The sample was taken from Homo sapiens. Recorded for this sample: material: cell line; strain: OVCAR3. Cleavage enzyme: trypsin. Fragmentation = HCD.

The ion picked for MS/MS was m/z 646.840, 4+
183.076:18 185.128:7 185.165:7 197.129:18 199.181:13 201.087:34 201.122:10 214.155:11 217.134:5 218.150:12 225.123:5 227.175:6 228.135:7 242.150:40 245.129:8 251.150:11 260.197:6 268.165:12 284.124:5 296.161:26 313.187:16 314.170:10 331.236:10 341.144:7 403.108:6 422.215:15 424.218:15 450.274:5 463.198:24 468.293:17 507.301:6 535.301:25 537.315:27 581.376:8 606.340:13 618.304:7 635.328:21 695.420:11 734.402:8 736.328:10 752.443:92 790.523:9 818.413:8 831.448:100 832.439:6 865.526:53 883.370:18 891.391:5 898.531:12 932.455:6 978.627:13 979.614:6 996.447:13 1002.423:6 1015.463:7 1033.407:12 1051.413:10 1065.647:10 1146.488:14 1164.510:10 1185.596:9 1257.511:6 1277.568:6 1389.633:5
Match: EALQINQDHPDAWSLIGNLHLAK selected as M+1 (prob. 90%)
Formula: C115H179N33O35 | Calculated monoisotopic mass: 2582.3241 Da | Intensity explained: 38% | Bond coverage: 10 of 22 | Source protein: RNA polymerase-associated protein CTR9 homolog (CTR9, Q6PD62) | Residues: 556-578 | Organism: Homo sapiens | Stretches of unproven order: E1-A2, Q4-W13, S14-L15, A22-K23
Assigned peaks:
752.44  y7
865.53  y8
201.09  b2
296.16  b3-H2O
183.08  b2-H2O
468.29  y4
313.19  internal-ALQ
422.22  internal-GNLH
424.22  b4-H2O
218.15  y2
695.42  y6
1065.65  y10
331.24  y3
314.17  b3
201.12  y2-NH3
581.38  y5
284.12  internal-PDA